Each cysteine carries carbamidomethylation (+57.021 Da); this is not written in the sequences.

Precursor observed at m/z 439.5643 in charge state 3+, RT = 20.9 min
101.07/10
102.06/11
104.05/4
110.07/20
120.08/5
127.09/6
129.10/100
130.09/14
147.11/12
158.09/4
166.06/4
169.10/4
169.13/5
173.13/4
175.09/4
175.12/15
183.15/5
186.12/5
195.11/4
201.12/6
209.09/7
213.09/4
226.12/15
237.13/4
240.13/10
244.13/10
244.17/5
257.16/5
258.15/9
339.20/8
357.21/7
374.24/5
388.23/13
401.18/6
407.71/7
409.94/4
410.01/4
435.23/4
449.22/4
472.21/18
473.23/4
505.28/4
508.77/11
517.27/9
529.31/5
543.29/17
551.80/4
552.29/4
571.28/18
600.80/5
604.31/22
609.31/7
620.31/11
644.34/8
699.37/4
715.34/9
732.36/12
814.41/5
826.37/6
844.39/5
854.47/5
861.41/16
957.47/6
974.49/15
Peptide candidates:
* VDKLEQSENVR | high, 99%
Modifications: none; Monoisotopic mass: 1315.6732 Da; Intensity explained: 32%; Bonds covered: 9 of 10; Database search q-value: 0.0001; Source protein: Clathrin heavy chain (DPMN_010657, A0A9D4N2J7); Location: 912-922; Neutral mass: 1315.671 Da
What each peak is:
m/z 101.07: immonium Q
m/z 102.06: immonium E
m/z 158.09: y1-NH3
m/z 175.12: y1
m/z 257.16: y2-NH3
m/z 357.21: int DKL
m/z 388.23: y3
m/z 517.27: y4
m/z 543.29: y9-NH3(2+)
m/z 551.80: y9(2+)
m/z 552.29: y9(2+) iso1
m/z 600.80: y10-NH3(2+)
m/z 604.31: y5
m/z 609.31: y10(2+)
m/z 715.34: y6-NH3
m/z 732.36: y6
m/z 844.39: y7-NH3
m/z 861.41: y7
m/z 957.47: y8-NH3
m/z 974.49: y8

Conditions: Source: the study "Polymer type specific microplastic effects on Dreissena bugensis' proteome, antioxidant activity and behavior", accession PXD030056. The sample material stems from Dreissena rostriformis bugensis. Quagga mussels (Dreissena bugensis) were exposed for nine days to microplastic particles of polyamide, polyethylene terephthalate, polystyrene or polylactic acid, or to ground mussel shell as a natural particle control. Behaviour, antioxidant enzyme activity and the digestive gland proteome were compared between exposure groups. Sample conditions: material: digestive gland. Digestion was done with trypsin. Analysis was carried out on Q Exactive HF-X.